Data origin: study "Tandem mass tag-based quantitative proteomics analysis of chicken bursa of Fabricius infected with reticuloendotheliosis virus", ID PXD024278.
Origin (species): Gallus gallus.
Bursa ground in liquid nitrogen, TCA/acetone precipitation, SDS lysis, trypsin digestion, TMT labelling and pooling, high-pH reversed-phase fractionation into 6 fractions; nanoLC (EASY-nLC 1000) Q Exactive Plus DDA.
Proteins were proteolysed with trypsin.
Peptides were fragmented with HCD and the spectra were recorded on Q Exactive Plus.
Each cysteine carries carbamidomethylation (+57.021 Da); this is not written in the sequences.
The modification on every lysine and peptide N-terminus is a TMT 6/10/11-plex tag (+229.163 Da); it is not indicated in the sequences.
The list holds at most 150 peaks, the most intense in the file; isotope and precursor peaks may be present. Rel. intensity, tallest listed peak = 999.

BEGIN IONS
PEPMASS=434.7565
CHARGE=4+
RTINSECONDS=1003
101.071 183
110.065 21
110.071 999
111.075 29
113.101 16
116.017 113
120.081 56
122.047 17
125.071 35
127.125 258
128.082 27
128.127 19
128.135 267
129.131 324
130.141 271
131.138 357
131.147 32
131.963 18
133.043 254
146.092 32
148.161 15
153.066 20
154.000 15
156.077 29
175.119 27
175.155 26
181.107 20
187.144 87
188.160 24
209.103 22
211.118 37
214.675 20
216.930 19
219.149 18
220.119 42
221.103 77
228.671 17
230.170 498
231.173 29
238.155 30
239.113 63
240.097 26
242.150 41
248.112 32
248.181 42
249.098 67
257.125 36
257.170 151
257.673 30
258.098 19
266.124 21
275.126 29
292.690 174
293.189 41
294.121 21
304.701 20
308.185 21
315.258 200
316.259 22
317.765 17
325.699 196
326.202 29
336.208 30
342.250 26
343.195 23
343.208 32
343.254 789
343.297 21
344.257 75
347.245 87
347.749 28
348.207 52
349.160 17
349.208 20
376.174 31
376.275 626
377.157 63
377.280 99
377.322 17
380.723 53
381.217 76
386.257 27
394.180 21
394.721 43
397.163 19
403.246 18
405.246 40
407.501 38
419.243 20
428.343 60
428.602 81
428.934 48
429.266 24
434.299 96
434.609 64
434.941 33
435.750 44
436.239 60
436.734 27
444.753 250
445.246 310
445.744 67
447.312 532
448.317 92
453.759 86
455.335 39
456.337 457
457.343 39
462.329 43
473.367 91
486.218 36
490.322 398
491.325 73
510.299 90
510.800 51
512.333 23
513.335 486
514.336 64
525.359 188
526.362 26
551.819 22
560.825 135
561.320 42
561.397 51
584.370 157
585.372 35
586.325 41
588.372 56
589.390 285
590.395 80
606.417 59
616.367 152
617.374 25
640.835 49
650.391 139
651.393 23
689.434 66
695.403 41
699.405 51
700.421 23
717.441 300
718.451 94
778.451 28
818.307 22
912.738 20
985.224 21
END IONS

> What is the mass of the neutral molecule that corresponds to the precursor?
The value is 1734.997 Da, the product of (m/z − 1.00728) and 4.

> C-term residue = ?
The residue is lysine (K).

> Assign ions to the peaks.
376.275: y1, 513.335: y2, 257.170: y2++, 650.391: y3, 325.699: y3++, 778.451: y4, 453.759: y5++, 510.299: y6++, 560.825: y7++, 640.835: y8++, 343.254: b1, 456.337: b2, 616.367: b3, 381.217: y4-NH3++, 445.246: y5-NH3++, 551.819: y7-H2O++, 699.405: b4-H2O, 315.258: a1, 428.343: a2, 588.372: a3, 242.150: internal IQ, 257.125: internal QQ, 266.124: internal QH, 275.126: internal HH, 343.195: internal TIQ, 394.180: internal QQH, 101.071: imm. Q, 110.071: imm. H, 133.043: imm. C(cam), 230.170: whole tag, 127.125: reporter ion, 128.127: reporter ion, 128.135: reporter ion, 129.131: reporter ion, 130.141: reporter ion, 131.138: reporter ion, 131.147: reporter ion, 111.075: imm. H M+1, 231.173: whole tag M+1, 257.673: y2++ M+1, 316.259: a1 M+1, 326.202: y3++ M+1, 344.257: b1 M+1, 377.280: y1 M+1, 445.744: y5-NH3++ M+1, 457.343: b2 M+1, 510.800: y6++ M+1, 514.336: y2 M+1, 617.374: b3 M+1, 651.393: y3 M+1

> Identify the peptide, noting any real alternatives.
LLCTIQQHHK
Probability correct: 99%

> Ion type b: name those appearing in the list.
b1, b2 and b3.